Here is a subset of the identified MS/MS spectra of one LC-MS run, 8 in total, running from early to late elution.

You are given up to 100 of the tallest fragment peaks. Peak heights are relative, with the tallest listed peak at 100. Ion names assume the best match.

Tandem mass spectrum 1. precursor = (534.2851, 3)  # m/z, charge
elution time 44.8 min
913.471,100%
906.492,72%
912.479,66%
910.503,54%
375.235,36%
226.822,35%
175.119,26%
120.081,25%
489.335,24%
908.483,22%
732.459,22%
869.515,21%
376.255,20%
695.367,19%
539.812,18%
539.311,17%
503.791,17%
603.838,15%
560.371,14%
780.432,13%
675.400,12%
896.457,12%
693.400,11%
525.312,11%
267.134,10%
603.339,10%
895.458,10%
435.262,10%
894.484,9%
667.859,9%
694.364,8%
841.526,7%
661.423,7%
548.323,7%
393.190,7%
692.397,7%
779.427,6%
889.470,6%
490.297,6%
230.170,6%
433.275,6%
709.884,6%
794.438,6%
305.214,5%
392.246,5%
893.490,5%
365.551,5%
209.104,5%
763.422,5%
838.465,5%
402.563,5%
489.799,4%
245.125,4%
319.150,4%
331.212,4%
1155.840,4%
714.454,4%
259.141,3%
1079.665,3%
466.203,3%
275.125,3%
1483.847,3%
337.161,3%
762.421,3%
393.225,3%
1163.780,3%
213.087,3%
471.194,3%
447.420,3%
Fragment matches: y2 at 267.134, b1 at 376.255, b2 at 489.335, b3 at 560.371, b4 at 661.423, b5 at 732.459, b6 at 869.515, b6^2 at 435.262, b7^2 at 503.791, b8^2 at 539.311, b9^2 at 603.339, b10^2 at 667.859, b5-H2O at 714.454, a6 at 841.526, internal HAQ at 337.161, internal HAQE at 466.203, immonium F at 120.081, tag ion at 305.214, b8^2 isotope at 539.812, b9^2 isotope at 603.838
Putative peptide: [+304.2071]-AIATAHHAQETF
How sure: 99%
Alternative assignments: nothing close
Precursor error: +0.3 ppm; Precursor neutral mass: 1599.833 Da

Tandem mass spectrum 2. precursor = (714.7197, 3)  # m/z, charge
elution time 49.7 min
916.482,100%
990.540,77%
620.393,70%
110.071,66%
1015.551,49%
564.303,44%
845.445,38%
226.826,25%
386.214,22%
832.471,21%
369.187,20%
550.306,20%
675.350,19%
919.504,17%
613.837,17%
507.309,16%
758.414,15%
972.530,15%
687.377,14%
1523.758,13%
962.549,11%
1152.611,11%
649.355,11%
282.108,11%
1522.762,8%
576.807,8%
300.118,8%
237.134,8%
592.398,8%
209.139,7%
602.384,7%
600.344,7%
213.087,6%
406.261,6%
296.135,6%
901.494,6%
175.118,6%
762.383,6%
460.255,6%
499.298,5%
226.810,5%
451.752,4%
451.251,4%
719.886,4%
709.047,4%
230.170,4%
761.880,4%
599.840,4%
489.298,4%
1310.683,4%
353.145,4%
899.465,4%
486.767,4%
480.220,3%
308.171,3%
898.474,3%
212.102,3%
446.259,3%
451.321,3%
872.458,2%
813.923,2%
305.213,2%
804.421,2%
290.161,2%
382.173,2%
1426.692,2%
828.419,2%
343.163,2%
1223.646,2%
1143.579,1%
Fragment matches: y1 at 175.118, y3 at 386.214, y4 at 499.298, y5 at 600.344, y6 at 687.377, y7 at 758.414, y8 at 845.445, y9 at 916.482, y10 at 1015.551, y11 at 1152.611, y11^2 at 576.807, y12 at 1223.646, y13 at 1310.683, y15 at 1522.762, y15^2 at 761.880, b1 at 406.261, b2 at 507.309, b3 at 620.393, b5 at 832.471, b6 at 919.504, b7 at 990.540, b8^2 at 564.303, b9^2 at 613.837, b10^2 at 649.355, y3-NH3 at 369.187, y8-NH3 at 828.419, y9-H2O at 898.474, b2-H2O at 489.298, b3-H2O at 602.384, b6-H2O at 901.494, b7-H2O at 972.530, a3 at 592.398, a7 at 962.549, p-NH3^3 at 709.047, internal HV-CO at 209.139, internal PN at 212.102, internal PD at 213.087, internal HV at 237.134, internal PDS-H2O at 282.108, internal SAH at 296.135, internal PDS at 300.118, internal AHV at 308.171, immonium H at 110.071, tag ion at 305.213, y15^2 isotope at 762.383, y15 isotope at 1523.758
Putative peptide: [+304.2071]-TTLPDSAHVASASTIPNR
How sure: 99%
Alternative assignments: nothing close
Precursor error: -1.3 ppm; Precursor neutral mass: 2141.137 Da

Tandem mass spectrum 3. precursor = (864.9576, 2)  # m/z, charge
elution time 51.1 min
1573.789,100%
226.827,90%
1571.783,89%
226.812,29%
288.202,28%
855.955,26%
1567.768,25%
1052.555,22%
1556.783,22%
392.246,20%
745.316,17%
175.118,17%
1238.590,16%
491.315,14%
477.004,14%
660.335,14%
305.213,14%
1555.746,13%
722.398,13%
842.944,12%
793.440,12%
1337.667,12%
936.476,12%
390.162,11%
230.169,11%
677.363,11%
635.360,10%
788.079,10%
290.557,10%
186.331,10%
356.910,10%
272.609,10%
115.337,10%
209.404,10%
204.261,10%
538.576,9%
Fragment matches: y1 at 175.118, y2 at 288.202, y5 at 677.363, y8 at 936.476, y12 at 1238.590, y13 at 1337.667, b1 at 392.246, b2 at 491.315, b4 at 635.360, b5 at 722.398, b6 at 793.440, b9 at 1052.555, y5-NH3 at 660.335, p-H2O^2 at 855.955, internal PYE at 390.162, tag ion at 305.213
Putative peptide: [+304.2071]-SVSGSATGTPYELR
How sure: 99%
Alternative assignments: nothing close
Precursor error: -0.5 ppm; Precursor neutral mass: 1727.901 Da

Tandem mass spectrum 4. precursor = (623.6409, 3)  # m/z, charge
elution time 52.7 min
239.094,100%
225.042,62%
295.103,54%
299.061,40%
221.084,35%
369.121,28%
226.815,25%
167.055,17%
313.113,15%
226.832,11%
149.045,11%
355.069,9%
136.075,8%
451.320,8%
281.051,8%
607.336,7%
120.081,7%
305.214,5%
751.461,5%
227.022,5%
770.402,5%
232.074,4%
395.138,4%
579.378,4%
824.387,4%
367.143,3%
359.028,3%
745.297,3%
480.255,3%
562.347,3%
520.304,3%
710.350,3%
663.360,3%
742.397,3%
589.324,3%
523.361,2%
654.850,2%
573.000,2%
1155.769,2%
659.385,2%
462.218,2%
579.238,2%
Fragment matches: y4 at 480.255, y6 at 710.350, y7 at 824.387, b2 at 520.304, b3 at 607.336, b4 at 770.402, b3-H2O at 589.324, immonium F at 120.081, immonium Y at 136.075, tag ion at 305.214
Putative peptide: [+304.2071]-TNSYFQNTEYAAR
How sure: 90%
Alternative assignments: nothing close
Precursor error: -0.9 ppm; Precursor neutral mass: 1867.901 Da

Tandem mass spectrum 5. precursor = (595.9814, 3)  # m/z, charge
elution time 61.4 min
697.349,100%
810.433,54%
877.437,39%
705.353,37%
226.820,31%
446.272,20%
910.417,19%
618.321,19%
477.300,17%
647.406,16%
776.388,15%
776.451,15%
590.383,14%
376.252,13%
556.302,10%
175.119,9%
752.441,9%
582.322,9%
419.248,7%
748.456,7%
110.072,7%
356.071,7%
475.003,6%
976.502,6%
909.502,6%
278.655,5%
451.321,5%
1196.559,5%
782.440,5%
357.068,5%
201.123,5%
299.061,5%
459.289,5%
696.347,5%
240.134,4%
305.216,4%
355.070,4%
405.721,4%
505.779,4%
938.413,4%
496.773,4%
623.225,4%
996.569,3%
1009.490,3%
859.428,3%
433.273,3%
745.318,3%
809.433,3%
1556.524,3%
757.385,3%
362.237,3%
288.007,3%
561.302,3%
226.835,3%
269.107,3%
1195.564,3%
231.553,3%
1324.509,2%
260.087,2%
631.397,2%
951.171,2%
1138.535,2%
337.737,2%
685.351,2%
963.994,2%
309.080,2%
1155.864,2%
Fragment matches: y1 at 175.119, y4 at 446.272, y5 at 561.302, y6 at 618.321, y7 at 705.353, y8 at 776.388, y9 at 877.437, y10 at 976.502, b1 at 362.237, b3 at 582.322, b4 at 697.349, b5 at 810.433, b6 at 909.502, y9-H2O at 859.428, a5 at 782.440, internal VT at 201.123, internal SGD at 260.087, tag ion at 305.216
Putative peptide: [+304.2071]-GGYDLVTASGDASLR
How sure: 99%
Alternative assignments: nothing close
Precursor error: -0.3 ppm; Precursor neutral mass: 1784.922 Da

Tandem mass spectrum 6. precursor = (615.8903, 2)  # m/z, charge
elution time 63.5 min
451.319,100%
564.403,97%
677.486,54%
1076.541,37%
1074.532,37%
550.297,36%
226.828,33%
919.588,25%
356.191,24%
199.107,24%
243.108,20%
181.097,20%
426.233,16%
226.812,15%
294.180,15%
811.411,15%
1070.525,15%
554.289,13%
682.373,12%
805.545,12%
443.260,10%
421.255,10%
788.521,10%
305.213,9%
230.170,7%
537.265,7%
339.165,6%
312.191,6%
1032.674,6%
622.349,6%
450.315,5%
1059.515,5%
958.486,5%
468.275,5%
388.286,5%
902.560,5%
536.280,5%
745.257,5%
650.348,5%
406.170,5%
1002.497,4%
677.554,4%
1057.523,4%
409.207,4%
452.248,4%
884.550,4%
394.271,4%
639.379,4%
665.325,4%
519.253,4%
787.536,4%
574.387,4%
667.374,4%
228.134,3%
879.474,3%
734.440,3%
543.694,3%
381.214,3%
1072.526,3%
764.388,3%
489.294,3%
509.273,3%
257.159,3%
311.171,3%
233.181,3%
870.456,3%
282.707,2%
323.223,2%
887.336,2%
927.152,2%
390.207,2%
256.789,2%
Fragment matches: y1 at 451.319, y2 at 564.403, y3 at 677.486, b5 at 554.289, b6 at 667.374, b5-H2O at 536.280, b5-NH3 at 537.265, b6-NH3 at 650.348, a6 at 639.379, tag ion at 305.213
Putative peptide: [+42.0106]-VANINLIK[+304.2071]
How sure: 90%
Alternative assignments: nothing close
Precursor error: -0.6 ppm; Precursor neutral mass: 1229.766 Da
Likely interfering peptide: [+304.2071]-YVDEFVR/2 at m/z 616.33, with y3 at 421.255, y4 at 550.297, y5 at 665.325, b3 at 682.373, y6 at 764.388, b4 at 811.411, b5 at 958.486

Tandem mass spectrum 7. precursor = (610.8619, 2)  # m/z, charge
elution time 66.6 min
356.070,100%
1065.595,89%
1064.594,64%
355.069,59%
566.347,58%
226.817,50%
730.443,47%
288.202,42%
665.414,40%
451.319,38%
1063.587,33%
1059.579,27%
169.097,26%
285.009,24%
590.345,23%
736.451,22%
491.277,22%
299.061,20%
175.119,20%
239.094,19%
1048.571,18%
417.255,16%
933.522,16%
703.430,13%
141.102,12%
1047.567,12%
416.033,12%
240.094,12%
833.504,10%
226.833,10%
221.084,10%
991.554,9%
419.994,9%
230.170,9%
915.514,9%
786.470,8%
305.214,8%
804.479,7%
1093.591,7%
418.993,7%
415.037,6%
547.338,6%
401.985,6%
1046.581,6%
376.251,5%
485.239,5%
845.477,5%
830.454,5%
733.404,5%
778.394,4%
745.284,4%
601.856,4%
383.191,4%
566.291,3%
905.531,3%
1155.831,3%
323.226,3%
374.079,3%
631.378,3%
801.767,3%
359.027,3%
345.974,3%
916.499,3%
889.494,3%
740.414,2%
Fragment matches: y1 at 175.119, y2 at 288.202, y5 at 631.378, y6 at 730.443, y7 at 845.477, b1 at 376.251, b2 at 491.277, b3 at 590.345, b4 at 703.430, b5 at 804.479, b6 at 933.522, b5-H2O at 786.470, b6-H2O at 915.514, a6 at 905.531, p-H2O^2 at 601.856, tag ion at 305.214
Putative peptide: [+304.2071]-ADVLTELR
How sure: 99%
Alternative assignments: nothing close
Precursor error: -0.4 ppm; Precursor neutral mass: 1219.709 Da

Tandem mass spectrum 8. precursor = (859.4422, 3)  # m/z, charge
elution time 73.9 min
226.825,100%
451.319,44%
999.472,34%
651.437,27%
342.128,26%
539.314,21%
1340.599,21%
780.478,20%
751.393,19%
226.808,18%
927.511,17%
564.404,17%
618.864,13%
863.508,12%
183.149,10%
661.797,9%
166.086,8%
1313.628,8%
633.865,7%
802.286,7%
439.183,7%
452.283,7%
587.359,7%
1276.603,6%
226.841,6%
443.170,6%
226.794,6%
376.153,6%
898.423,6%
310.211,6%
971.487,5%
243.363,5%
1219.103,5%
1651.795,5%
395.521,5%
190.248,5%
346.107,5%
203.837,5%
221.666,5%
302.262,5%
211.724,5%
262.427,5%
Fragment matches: y1 at 451.319, y2 at 564.404, y3 at 651.437, y4 at 780.478, y5 at 927.511, y8^2 at 618.864, b1 at 452.283, b2 at 539.314, b4 at 751.393, b5 at 898.423, b6 at 999.472, b9 at 1340.599, b9-CH4SO at 1276.603, a6 at 971.487, internal PIV at 310.211, internal PED at 342.128, internal VM[+15.9949]E at 376.153, internal PEDP at 439.183
Putative peptide: [+304.2071]-FSPDM[+15.9949]TPEDPIVM[+15.9949]ESIK[+304.2071]
How sure: 99%
Alternative assignments: nothing close
Precursor error: +0.0 ppm; Precursor neutral mass: 2575.305 Da

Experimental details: The protein sample was treated with trypsin for digestion. Note that the instrument was Orbitrap Fusion Lumos.